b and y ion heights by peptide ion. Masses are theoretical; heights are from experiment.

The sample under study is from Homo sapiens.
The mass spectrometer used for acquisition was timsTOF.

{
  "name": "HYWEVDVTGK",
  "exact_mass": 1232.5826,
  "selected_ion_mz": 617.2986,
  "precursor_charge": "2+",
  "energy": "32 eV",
  "peaks": [[301.130, 66, "b2"], [305.182, 60, "y3"], [404.250, 100, "y4"], [487.209, 58, "b3"], [519.277, 88, "y5"], [616.251, 26, "b4"], [618.346, 63, "y6"], [715.320, 43, "b5"], [747.388, 57, "y7"], [830.347, 28, "b6"], [929.415, 25, "b7"], [933.468, 51, "y8"], [1030.463, 28, "b8"], [1087.484, 31, "b9"], [1096.531, 86, "y9"]]
}

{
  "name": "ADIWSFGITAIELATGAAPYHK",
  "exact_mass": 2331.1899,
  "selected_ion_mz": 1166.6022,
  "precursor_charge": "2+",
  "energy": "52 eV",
  "peaks": [[284.172, 26, "y2"], [300.155, 35, "b3"], [486.235, 37, "b4"], [544.288, 100, "y4"], [573.267, 44, "b5"], [615.325, 51, "y5"], [686.362, 15, "y6"], [720.335, 48, "b6"], [743.383, 50, "y7"], [777.357, 28, "b7"], [844.431, 42, "y8"], [890.441, 34, "b8"], [915.468, 13, "y9"], [991.488, 48, "b9"], [1028.552, 27, "y10"], [1062.526, 10, "b10"], [1157.595, 56, "y11"], [1175.609, 17, "b11"], [1270.679, 26, "y12"], [1304.652, 13, "b12"], [1341.716, 15, "y13"], [1417.736, 15, "b13"], [1442.764, 11, "y14"], [1488.773, 8, "b14"], [1555.848, 21, "y15"], [1612.869, 20, "y16"]]
}

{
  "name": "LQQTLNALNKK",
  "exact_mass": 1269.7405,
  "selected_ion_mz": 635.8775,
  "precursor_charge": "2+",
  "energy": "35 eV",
  "peaks": [[242.150, 86, "b2"], [275.208, 66, "y2"], [370.208, 56, "b3"], [389.251, 93, "y3"], [471.256, 48, "b4"], [502.335, 50, "y4"], [573.372, 85, "y5"], [687.415, 36, "y6"], [698.383, 33, "b6"], [769.420, 40, "b7"], [800.499, 65, "y7"], [901.547, 100, "y8"], [1029.605, 75, "y9"], [1157.664, 32, "y10"]]
}